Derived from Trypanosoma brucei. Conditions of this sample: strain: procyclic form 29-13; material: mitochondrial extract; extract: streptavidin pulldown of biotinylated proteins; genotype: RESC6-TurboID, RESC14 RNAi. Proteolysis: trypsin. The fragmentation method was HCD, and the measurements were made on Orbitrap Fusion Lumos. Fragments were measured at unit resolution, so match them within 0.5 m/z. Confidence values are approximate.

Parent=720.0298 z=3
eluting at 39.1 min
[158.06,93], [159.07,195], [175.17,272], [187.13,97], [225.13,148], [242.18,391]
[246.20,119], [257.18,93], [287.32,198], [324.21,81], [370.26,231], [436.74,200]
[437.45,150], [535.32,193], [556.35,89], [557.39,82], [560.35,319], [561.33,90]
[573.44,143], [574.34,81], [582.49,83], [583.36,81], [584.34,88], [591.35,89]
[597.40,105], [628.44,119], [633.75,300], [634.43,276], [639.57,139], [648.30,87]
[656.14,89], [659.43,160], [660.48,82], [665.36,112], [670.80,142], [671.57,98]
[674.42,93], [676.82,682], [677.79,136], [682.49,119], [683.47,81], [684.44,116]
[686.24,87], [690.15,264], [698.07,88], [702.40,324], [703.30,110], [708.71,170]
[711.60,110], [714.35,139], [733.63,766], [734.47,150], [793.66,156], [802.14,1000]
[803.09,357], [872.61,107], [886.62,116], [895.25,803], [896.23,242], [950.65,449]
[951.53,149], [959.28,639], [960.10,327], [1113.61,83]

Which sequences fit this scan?
LQQWHSTIYESPDRLER - very strong, 99%

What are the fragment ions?
- 159.07: imm(W)
- 175.17: y1
- 225.13: b2-NH3
- 242.18: b2
- 287.32: y4++ or y2-NH3
- 370.26: b3
- 436.74: y7++
- 535.32: y13+++
- 556.35: b4
- 573.44: y4
- 639.57: y10++
- 690.15: y11++
- 714.35: prec-H2O+++
- 733.63: y12++
- 802.14: y13++
- 872.61: y7
- 895.25: y14++
- 959.28: y15++